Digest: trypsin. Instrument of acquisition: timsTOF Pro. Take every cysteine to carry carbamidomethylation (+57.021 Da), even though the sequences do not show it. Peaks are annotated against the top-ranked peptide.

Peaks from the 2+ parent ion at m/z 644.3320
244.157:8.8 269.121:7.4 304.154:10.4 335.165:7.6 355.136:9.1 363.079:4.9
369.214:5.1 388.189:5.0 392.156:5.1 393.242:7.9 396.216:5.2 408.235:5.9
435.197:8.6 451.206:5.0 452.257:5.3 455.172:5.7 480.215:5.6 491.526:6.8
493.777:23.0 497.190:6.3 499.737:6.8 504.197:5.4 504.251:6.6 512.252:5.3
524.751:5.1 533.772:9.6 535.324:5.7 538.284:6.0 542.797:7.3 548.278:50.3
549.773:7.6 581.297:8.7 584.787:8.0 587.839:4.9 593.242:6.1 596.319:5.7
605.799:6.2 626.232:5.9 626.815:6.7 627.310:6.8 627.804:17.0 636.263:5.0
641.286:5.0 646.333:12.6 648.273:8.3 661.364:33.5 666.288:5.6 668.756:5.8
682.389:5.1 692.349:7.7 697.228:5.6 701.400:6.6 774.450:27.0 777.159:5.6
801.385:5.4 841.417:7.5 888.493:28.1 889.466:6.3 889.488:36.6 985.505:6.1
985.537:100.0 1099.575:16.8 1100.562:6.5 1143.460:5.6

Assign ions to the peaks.
304.154  y2+
435.197  y3+
548.278  y4+
661.364  y5+
774.450  y6+
888.493  y7+
985.537  y8+
1099.575  y9+
627.310  b6+
497.190  b5-NH3+
682.389  internal-PNLLLM

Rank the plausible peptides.
  STNPNLLLMER: 0.99

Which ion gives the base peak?
m/z 985.537 represents y8+, namely the last 8 residues (PNLLLMER), charge 1+.

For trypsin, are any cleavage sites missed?
The peptide contains none.